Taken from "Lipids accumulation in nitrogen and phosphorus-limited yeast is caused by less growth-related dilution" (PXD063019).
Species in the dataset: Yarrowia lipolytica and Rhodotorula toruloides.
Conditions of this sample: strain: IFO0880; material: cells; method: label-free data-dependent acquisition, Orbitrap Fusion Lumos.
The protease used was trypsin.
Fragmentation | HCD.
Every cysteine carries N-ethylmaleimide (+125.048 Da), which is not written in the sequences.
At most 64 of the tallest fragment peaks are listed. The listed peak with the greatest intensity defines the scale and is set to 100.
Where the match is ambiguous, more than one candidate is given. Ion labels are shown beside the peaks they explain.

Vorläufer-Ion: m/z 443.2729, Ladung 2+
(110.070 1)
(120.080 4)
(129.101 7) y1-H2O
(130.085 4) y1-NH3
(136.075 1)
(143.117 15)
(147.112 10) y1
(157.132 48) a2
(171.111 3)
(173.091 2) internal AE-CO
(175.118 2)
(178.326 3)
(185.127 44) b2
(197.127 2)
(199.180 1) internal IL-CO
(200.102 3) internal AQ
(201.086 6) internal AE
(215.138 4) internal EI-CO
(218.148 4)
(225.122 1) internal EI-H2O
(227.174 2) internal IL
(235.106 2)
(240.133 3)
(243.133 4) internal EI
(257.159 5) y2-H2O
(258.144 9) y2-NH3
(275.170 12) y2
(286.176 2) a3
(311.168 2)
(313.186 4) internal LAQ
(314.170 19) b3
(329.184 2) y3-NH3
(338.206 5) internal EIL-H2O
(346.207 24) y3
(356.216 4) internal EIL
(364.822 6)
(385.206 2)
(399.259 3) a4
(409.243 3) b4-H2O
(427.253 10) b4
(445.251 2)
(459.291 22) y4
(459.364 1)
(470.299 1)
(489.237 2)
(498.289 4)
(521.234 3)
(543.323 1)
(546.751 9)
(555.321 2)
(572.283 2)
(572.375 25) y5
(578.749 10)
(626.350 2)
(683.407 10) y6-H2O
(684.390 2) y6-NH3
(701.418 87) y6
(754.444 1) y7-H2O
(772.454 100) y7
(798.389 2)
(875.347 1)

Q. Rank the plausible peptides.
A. IAEILAQK - confident, 99%

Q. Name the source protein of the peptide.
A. DnaJ family protein (Rt10032_c04g2093, A0A511KDQ8, Rhodotorula toruloides), residues 474 to 481 (shared; other genes: 2).